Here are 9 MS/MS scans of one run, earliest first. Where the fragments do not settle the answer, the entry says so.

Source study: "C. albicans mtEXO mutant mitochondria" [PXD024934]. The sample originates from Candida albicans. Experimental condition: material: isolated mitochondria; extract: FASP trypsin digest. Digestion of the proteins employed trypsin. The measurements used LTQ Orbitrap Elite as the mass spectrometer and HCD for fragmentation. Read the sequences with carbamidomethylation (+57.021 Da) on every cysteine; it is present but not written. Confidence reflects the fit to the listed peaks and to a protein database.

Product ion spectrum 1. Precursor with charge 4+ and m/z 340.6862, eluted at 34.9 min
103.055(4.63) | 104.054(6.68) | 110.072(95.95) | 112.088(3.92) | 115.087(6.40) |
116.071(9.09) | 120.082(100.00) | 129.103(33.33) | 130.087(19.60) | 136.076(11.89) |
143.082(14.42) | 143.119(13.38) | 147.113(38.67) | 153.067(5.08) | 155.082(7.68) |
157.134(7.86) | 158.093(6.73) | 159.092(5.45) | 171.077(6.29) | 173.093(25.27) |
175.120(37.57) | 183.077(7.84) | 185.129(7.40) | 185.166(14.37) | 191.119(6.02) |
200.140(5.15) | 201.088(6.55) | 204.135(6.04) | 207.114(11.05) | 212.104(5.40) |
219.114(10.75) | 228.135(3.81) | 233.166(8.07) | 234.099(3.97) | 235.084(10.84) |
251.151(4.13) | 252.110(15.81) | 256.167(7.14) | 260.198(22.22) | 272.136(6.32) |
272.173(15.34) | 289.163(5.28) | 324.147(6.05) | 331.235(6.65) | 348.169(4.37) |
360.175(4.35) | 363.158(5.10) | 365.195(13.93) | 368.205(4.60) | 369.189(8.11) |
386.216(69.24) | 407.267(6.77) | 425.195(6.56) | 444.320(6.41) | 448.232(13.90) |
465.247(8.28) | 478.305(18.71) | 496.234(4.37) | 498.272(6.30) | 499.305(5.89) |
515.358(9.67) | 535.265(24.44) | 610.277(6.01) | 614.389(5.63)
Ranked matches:
- LNHLMNHIPNR with an M+1 precursor [0.99]
Cleavages seen: 6 of 10
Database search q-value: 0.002
Organism: Candida albicans
Peak annotations: 104.05: M immonium, 110.07: H immonium, 112.09: R-NH3 immonium, 158.09: y(1)-NH3+, 175.12: y(1)+, 200.14: a(2)+, 228.14: b(2)+, 272.14: y(2)-NH3+, 289.16: y(2)+, 348.17: b(3)-NH3+, 365.20: b(3)+, 368.21: y(3)-H2O+, 369.19: y(3)-NH3+, 386.22: y(3)+, 496.23: internal NHLM, 499.31: y(4)+

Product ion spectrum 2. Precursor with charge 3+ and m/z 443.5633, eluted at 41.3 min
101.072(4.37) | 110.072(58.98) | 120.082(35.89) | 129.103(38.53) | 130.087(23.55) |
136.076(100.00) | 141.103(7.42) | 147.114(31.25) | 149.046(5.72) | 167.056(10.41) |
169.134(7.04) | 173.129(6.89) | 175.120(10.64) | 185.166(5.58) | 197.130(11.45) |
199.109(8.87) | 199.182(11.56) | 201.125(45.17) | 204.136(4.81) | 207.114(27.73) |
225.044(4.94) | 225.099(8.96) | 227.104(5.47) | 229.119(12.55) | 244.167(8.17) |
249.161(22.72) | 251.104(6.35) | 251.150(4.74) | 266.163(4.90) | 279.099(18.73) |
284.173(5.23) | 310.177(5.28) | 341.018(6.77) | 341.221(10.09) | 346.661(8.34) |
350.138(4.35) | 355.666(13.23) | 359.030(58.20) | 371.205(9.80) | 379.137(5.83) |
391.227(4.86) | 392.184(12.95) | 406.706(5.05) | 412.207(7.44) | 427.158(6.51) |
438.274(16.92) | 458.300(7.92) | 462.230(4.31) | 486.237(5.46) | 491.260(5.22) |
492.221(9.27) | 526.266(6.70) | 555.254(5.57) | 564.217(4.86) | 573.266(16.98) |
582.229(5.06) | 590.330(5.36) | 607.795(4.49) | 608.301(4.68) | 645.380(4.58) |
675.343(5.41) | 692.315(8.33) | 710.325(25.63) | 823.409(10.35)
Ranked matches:
- LYDIIHSDSHK with an M+1 precursor [0.99]
Cleavages seen: 10 of 10
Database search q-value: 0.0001
Organism: Candida albicans
Peak annotations: 110.07: H immonium, 129.10: y(1)-H2O+, 130.09: y(1)-NH3+, 136.08: Y immonium, 147.11: y(1)+, 201.13: internal DI-CO, 225.10: internal HS, 229.12: internal DI, 249.16: a(2)+, 251.10: internal YD-CO, 251.15: internal IH, 266.16: y(2)-H2O+, 279.10: internal YD, 284.17: y(2)+, 346.66: y(6)-H2O++, 355.67: y(6)++, 371.21: y(3)+, 392.18: b(3)+, 412.21: y(7)++, 427.16: internal HSDS, 486.24: y(4)+, 526.27: y(9)++, 555.25: y(5)-H2O+, 573.27: y(5)+, 607.80: y(10)++, 608.30: y(10)++ isotope, 692.32: y(6)-H2O+, 710.33: y(6)+, 823.41: y(7)+

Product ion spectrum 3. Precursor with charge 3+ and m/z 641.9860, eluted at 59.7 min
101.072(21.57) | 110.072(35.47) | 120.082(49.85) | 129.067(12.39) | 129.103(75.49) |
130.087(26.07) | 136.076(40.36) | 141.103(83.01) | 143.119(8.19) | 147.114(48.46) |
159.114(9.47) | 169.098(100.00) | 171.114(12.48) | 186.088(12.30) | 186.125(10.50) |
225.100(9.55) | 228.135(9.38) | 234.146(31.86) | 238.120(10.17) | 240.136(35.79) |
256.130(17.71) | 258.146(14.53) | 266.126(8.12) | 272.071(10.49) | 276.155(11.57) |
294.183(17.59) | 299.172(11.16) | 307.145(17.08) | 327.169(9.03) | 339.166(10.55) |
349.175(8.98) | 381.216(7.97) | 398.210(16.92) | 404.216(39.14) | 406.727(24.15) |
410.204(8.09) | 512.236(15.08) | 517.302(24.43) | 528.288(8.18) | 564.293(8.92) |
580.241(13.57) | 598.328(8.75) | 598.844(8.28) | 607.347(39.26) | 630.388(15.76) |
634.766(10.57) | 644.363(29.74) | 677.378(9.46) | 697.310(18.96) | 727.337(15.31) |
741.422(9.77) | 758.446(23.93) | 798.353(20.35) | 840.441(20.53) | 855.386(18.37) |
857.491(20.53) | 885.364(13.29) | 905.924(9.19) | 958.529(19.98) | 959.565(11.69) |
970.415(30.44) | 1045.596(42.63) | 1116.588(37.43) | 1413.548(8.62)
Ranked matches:
- IGQLHQYLN[Deamidated]GTGQYDSK with an M+1 precursor [0.90]
Cleavages seen: 11 of 16
Organism: Candida albicans
Peak annotations: 101.07: Q immonium, 110.07: H immonium, 129.10: y(1)-H2O+, 130.09: y(1)-NH3+, 136.08: Y immonium, 143.12: a(2)+, 147.11: y(1)+, 171.11: b(2)+, 234.15: y(2)+, 299.17: b(3)+, 349.18: y(3)+, 512.24: y(4)+, 677.38: b(6)+, 697.31: y(6)+, 840.44: b(7)+, 855.39: y(8)+, 970.42: y(9)+

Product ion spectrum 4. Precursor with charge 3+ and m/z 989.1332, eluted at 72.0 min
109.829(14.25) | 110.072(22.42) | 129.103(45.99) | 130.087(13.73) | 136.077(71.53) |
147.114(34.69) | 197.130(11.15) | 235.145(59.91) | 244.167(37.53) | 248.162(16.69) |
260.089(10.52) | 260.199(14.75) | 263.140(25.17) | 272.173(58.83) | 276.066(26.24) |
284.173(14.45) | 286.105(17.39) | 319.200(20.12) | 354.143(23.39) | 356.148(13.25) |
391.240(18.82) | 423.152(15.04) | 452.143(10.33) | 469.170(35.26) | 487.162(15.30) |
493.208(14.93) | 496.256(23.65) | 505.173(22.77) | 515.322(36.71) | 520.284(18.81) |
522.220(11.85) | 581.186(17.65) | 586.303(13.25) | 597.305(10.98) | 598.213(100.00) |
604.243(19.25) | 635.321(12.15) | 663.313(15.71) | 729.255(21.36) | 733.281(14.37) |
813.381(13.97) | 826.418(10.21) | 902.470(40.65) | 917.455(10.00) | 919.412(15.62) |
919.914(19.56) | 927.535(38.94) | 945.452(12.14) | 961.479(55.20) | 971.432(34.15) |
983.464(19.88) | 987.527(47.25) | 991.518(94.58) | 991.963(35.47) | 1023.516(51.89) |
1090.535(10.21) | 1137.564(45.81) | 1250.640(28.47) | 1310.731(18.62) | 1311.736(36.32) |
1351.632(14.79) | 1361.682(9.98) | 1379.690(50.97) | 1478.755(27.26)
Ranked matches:
- VYSGDYVTIKPAHCMSHDNSWPVATK with an M+2 precursor [0.85]
Cleavages seen: 10 of 25
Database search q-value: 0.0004
Organism: Candida albicans
Peak annotations: 110.07: H immonium, 129.10: y(1)-H2O+, 130.09: y(1)-NH3+, 136.08: Y immonium, 147.11: y(1)+, 235.15: a(2)+, 248.16: y(2)+, 260.09: internal SGD, 263.14: b(2)+, 319.20: y(3)+, 423.15: internal YSGD, 515.32: y(5)+, 522.22: b(5)+, 902.47: y(8)+, 919.41: y(16)++, 919.91: y(16)++ isotope, 983.46: y(17)++, 1090.54: y(19)++

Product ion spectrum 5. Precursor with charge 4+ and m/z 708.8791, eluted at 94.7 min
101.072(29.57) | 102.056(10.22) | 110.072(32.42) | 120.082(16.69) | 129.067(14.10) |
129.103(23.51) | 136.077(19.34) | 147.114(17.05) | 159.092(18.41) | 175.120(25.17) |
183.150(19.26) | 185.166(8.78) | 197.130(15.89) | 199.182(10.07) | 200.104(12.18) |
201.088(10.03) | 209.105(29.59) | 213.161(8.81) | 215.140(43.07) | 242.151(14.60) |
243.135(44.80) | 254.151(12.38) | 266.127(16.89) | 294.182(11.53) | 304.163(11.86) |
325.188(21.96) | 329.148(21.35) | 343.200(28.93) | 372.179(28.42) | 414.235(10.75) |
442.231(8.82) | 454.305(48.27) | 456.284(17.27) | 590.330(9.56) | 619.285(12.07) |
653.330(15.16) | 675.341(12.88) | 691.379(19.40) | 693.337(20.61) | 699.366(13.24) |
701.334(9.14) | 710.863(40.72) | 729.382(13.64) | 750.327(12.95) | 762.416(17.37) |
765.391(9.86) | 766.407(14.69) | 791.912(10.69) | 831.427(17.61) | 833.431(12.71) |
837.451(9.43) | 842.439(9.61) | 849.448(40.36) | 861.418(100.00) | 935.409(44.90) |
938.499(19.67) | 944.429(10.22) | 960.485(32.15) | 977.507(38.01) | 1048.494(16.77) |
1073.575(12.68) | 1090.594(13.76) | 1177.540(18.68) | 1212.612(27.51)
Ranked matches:
- HQATINTPIHVNAGQTPITALSQYGAK with an M+1 precursor [0.85]
Cleavages seen: 9 of 26
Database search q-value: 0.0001
Organism: Candida albicans
Peak annotations: 101.07: Q immonium, 110.07: H immonium, 129.10: y(1)-H2O+, 136.08: Y immonium, 147.11: y(1)+, 266.13: b(2)+, 653.33: y(6)+, 699.37: b(13)++, 766.41: y(7)+, 791.91: b(15)++, 833.43: b(16)-H2O++, 837.45: y(8)+, 842.44: b(16)++, 938.50: y(9)+

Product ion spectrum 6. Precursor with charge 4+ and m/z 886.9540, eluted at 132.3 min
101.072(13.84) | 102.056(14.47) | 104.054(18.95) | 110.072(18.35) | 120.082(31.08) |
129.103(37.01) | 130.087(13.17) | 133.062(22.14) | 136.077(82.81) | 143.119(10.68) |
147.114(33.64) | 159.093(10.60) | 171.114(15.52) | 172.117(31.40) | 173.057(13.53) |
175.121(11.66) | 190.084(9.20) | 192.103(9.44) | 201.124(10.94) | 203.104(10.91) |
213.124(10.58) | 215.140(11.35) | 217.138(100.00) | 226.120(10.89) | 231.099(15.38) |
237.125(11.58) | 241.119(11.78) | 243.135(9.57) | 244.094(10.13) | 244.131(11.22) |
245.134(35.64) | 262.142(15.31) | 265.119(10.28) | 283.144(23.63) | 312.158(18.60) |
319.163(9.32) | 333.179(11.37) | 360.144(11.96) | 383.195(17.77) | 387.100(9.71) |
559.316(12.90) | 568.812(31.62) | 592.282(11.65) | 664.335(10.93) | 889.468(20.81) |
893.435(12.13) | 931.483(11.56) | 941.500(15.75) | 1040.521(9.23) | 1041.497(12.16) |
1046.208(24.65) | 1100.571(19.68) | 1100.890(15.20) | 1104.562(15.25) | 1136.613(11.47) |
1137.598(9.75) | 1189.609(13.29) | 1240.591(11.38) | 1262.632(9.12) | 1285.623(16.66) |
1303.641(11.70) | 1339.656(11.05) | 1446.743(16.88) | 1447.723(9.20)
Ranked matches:
- MIYTSGVISDITREETLEELQDNKLTVMADK with an M+2 precursor [0.60]
Peak annotations: 101.07: Q immonium, 102.06: E immonium, 104.05: M immonium, 129.10: y(1)-H2O+, 130.09: y(1)-NH3+, 136.08: Y immonium, 147.11: y(1)+, 217.14: a(2)+, 244.13: y(2)-H2O+, 245.13: b(2)+, 262.14: y(2)+, 333.18: y(3)+, 360.14: internal EET, 664.34: y(6)+, 893.44: y(23)+++, 1262.63: y(11)+, 1339.66: y(23)++

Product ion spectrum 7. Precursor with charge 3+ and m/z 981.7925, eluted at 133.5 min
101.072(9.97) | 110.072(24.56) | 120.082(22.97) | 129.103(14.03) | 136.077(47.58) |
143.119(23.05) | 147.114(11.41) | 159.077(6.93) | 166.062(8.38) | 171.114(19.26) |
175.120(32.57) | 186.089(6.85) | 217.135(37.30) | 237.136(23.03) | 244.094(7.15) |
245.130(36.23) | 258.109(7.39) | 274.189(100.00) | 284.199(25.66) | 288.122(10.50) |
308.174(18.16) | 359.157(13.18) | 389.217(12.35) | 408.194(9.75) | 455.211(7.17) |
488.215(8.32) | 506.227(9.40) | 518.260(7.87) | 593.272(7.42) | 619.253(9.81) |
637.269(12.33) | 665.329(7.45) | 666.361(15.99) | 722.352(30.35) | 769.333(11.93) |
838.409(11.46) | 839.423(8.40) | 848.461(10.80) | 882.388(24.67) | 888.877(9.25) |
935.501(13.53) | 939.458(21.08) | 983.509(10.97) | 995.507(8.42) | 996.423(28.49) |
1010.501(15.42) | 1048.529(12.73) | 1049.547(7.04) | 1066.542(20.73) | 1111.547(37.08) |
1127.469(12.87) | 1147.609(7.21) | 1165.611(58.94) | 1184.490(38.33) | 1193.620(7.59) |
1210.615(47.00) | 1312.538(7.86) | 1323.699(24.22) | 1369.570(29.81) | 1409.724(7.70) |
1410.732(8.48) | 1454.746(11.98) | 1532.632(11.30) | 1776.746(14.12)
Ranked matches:
- GIILGDAAHSMVPFYGQGMNCGFEDVR with an M+2 precursor [0.99]
Cleavages seen: 19 of 26
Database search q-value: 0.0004
Organism: Candida albicans
Peak annotations: 101.07: Q immonium, 110.07: H immonium, 120.08: F immonium, 136.08: Y immonium, 143.12: a(2)+, 171.11: b(2)+, 175.12: y(1)+, 186.09: internal GQ, 217.14: internal PF-CO, 244.09: internal GDA, 245.13: internal PF, 258.11: internal DAA, 274.19: y(2)+, 284.20: b(3)+, 389.22: y(3)+, 408.19: internal PFY, 455.21: internal HSMV, 518.26: y(4)+, 593.27: internal PFYGQ, 665.33: y(5)+, 722.35: y(6)+, 848.46: b(9)+, 882.39: y(7)+, 888.88: y(15)++, 935.50: b(10)+, 996.42: y(8)+, 1048.53: b(11)-H2O+, 1066.54: b(11)+, 1127.47: y(9)+, 1147.61: b(12)-H2O+, 1165.61: b(12)+, 1184.49: y(10)+, 1312.54: y(11)+, 1369.57: y(12)+, 1409.72: b(14)+, 1410.73: b(14)+ isotope, 1532.63: y(13)+, 1776.75: y(15)+

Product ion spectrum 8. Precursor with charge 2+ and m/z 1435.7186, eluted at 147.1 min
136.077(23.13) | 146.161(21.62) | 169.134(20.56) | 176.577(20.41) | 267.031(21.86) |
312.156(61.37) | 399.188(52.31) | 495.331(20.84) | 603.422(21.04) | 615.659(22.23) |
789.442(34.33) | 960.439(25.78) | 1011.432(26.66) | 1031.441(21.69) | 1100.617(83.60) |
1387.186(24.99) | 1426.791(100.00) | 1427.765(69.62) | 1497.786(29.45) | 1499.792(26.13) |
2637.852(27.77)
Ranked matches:
- DYSPVDLSTYETAPTQPTLSLDDLVK with an M+2 precursor [0.60]
Peak annotations: 136.08: Y immonium, 312.16: internal PVD, 399.19: internal SPVD, 789.44: y(7)+, 960.44: b(9)-H2O+, 1100.62: y(10)+, 1426.79: y(13)+, 1497.79: y(14)+

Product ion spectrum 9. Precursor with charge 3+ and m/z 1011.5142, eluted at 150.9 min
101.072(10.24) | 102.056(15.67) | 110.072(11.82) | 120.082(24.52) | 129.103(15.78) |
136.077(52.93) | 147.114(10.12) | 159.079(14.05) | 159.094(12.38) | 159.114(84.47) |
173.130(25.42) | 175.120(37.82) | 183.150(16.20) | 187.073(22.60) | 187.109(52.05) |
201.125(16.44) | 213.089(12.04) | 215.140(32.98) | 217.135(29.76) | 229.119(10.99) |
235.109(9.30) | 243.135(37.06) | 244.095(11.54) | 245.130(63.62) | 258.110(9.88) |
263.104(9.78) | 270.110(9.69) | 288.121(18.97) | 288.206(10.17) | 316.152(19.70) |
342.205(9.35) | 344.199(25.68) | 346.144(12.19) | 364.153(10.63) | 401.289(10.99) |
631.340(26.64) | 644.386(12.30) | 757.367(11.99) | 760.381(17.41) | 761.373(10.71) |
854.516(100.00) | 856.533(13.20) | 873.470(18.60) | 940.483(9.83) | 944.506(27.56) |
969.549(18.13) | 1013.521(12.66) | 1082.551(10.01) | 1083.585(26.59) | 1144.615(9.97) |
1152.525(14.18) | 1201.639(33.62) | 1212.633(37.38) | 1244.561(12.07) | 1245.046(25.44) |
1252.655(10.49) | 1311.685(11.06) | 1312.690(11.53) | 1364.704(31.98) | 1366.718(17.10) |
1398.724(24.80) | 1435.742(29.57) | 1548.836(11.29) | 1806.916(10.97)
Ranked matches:
- ELVSAEQIANSVNNYSVENDPINEIIR with an M+2 precursor [0.85]
Cleavages seen: 13 of 26
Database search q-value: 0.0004
Organism: Candida albicans
Peak annotations: 101.07: Q immonium, 102.06: a(1)+, 136.08: Y immonium, 175.12: y(1)+, 215.14: a(2)+, 243.14: b(2)+, 270.11: internal SAE-H2O, 288.12: internal SAE, 288.21: y(2)+, 316.15: internal SVE, 342.21: b(3)+, 401.29: y(3)+, 644.39: y(5)+, 757.37: b(7)+, 854.52: y(7)+, 969.55: y(8)+, 1083.59: y(9)+, 1212.63: y(10)+, 1311.69: y(11)+, 1312.69: y(11)+ isotope, 1398.72: y(12)+